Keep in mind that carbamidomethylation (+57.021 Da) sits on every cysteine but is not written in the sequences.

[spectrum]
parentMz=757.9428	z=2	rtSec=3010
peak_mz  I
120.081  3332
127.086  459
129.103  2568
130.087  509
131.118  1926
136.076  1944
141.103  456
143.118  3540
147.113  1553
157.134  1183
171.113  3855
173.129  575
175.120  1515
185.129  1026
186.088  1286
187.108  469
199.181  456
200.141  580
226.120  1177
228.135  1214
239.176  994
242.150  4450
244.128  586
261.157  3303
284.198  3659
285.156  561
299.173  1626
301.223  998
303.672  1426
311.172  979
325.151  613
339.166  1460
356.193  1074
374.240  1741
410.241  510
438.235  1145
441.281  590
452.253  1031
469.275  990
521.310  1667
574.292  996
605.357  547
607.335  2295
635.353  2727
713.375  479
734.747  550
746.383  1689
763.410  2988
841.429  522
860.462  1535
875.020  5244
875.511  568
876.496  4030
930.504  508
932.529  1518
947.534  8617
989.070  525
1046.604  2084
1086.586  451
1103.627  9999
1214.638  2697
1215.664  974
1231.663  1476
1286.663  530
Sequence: GLLQGVALQNFLNK - 0.50; alternatively GLLQGVALQNFINK - 0.50
The sequence fits with Ile and with Leu.
Precursor neutral mass: 1513.871 Da
Fragment annotation (best match):
120.081,immonium F
129.103,y1-H2O
130.087,y1-NH3
143.118,a2
147.113,y1
157.134,AL-CO internal
171.113,b2
185.129,AL internal
186.088,QG internal
200.141,LN-CO internal
228.135,LN internal
242.150,LQ internal
244.128,y2-NH3
261.157,y2
284.198,b3
285.156,QGV internal
299.173,LQG internal
356.193,LQN internal
374.240,y3
441.281,a5
452.253,b5-NH3
469.275,b5
521.310,y4
635.353,y5
746.383,y6-NH3
763.410,y6
876.496,y7
930.504,y8-NH3
947.534,y8
1046.604,y9
1103.627,y10

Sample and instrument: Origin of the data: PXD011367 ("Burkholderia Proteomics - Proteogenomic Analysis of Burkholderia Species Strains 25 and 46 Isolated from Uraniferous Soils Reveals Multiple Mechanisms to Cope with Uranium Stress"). Origin (species): Burkholderia sp. H5.7(2011). The sample: strain: SRS-46; genome: SAMN08567954; material: cells; treatment: untreated (no uranium); dose: 0 µM uranium; time: 1 day; medium: 4 M medium with 0.04% yeast extract. Protease used: trypsin. Measurements were performed with Q Exactive as the instrument.